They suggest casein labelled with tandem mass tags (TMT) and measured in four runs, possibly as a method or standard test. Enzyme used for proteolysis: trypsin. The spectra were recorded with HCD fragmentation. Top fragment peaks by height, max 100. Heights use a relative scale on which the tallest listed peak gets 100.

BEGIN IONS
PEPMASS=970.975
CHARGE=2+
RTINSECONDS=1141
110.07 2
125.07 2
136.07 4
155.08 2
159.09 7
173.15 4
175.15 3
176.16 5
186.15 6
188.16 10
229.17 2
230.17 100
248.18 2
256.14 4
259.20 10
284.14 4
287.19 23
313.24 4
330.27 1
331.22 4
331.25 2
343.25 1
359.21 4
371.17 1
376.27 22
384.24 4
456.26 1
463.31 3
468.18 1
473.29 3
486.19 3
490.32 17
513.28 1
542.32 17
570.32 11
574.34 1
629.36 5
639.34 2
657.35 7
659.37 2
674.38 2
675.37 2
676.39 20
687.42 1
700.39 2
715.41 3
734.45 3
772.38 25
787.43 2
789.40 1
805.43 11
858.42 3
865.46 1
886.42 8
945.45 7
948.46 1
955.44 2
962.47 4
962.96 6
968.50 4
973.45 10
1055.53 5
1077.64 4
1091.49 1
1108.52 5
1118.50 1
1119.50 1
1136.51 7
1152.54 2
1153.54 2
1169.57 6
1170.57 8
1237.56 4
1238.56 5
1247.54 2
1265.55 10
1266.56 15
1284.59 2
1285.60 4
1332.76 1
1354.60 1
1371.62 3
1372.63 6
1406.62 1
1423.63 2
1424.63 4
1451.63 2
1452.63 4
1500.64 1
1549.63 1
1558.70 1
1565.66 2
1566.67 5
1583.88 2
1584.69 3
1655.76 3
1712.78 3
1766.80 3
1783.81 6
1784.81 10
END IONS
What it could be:
1. (+229.16)-GPWSDNSYEWNK(+229.16) | 0.99
Chemical formula: C83[13C]8H127N19[15N]2O26 | Theoretical neutral mass: 1939.9470 Da | Bonds covered: 11 of 11 | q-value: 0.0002 | Precursor neutral mass: 1939.935 Da
Identified fragments:
y1	376.27
y2	490.32
y3	676.39
y4	805.43
y5	968.50
y6	1055.53
y7	1169.57
y8	1284.59
y9	1371.62
b1	287.19
b2	384.24
b3	570.32
b4	657.35
b5	772.38
b6	886.42
b7	973.45
b8	1136.51
b9	1265.55
b10	1451.63
b11	1565.66
y2-NH3	473.29
y3-NH3	659.37
y4-H2O	787.43
y7-NH3	1152.54
y9-NH3	1354.60
b4-H2O	639.34
b7-H2O	955.44
b8-H2O	1118.50
b9-H2O	1247.54
a1	259.20
a3	542.32
a4	629.36
a6	858.42
a7	945.45
a8	1108.52
a9	1237.56
a10	1423.63
precursor-NH3 2+	962.47
int(PW-CO)	256.14
int(PW)	284.14
int(PWS)	371.17
int(PWSD)	486.19
imm Y	136.07
imm W	159.09
whole tag	230.17
precursor-NH3 2+ 13C	962.96
b8-H2O 13C	1119.50
y7-NH3 13C	1153.54
y7 13C	1170.57
a9 13C	1238.56
b9 13C	1266.56
y8 13C	1285.60
a10 13C	1424.63
b10 13C	1452.63